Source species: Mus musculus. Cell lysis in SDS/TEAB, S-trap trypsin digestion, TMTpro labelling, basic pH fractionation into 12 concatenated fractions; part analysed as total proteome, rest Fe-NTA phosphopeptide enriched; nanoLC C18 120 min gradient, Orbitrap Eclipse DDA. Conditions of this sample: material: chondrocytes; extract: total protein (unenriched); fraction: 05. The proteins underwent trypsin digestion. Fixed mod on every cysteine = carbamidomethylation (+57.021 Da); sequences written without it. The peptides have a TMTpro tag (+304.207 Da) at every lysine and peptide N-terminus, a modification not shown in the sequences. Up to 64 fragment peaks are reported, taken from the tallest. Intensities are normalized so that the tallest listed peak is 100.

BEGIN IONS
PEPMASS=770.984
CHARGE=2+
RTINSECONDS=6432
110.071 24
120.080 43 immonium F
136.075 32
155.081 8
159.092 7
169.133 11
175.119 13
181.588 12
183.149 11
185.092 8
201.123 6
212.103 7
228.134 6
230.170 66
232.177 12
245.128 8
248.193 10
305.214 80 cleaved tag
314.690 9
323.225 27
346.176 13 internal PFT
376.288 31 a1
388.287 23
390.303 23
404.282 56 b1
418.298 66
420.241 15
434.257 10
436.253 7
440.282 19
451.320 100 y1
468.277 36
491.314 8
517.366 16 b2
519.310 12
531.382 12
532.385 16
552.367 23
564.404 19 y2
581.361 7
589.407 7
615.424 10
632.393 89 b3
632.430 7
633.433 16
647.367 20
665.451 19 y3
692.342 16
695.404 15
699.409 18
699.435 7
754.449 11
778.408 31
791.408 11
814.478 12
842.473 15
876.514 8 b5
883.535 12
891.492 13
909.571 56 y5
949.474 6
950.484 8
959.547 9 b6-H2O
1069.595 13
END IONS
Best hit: VLDPFTIK
P(correct): 75%
Also possible: none of these (25%)
Neutral mass: 1539.953 Da